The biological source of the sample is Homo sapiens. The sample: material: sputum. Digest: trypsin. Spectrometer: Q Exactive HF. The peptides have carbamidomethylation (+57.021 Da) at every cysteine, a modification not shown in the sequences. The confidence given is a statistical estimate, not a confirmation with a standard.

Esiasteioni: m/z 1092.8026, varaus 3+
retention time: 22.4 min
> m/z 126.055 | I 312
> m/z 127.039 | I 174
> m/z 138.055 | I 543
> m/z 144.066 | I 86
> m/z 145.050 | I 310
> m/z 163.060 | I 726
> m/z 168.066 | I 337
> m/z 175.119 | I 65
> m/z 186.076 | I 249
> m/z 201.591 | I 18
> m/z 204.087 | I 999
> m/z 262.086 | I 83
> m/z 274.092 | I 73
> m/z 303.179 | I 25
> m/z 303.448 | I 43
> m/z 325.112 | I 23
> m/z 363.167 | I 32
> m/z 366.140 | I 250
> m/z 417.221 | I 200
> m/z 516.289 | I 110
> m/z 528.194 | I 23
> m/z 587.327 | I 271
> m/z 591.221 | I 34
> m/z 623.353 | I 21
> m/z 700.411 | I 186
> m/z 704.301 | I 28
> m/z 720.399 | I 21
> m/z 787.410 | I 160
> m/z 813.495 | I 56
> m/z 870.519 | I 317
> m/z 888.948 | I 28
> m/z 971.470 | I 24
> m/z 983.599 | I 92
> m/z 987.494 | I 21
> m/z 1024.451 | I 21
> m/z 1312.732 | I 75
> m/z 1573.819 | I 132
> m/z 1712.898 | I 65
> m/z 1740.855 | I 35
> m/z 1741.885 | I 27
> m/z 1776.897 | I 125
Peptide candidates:
1) N(+1702.58)M(+15.99)SNQLGLLAVNQR - 90%
Formula: C128H218N24O72S
Calculated mass: 3275.3856 Da
Error: +0.1 ppm
Share of listed intensity explained: 70%
From protein: Myeloperoxidase (MPO, P05164)
Taxon: Homo sapiens
Neutral mass: 3275.386 Da
Residues whose order the peaks leave open: N1-M2, S3-Q5
Peaks accounted for:
m/z 138.055: HexNAc fragment oxonium
m/z 144.066: HexNAc fragment oxonium
m/z 168.066: HexNAc-2H2O oxonium
m/z 175.119: y1
m/z 186.076: HexNAc-H2O oxonium
m/z 204.087: HexNAc oxonium
m/z 262.086: b2
m/z 303.179: y2
m/z 366.140: HexHexNAc oxonium
m/z 417.221: y3
m/z 516.289: y4
m/z 528.194: Hex2HexNAc oxonium
m/z 587.327: y5
m/z 591.221: b5
m/z 700.411: y6
m/z 704.301: b6
m/z 787.410: Y0 2+
m/z 813.495: y7
m/z 870.519: y8
m/z 888.948: Y1 2+
m/z 983.599: y9
m/z 987.494: b9
m/z 1312.732: y12
m/z 1573.819: Y0
m/z 1776.897: Y1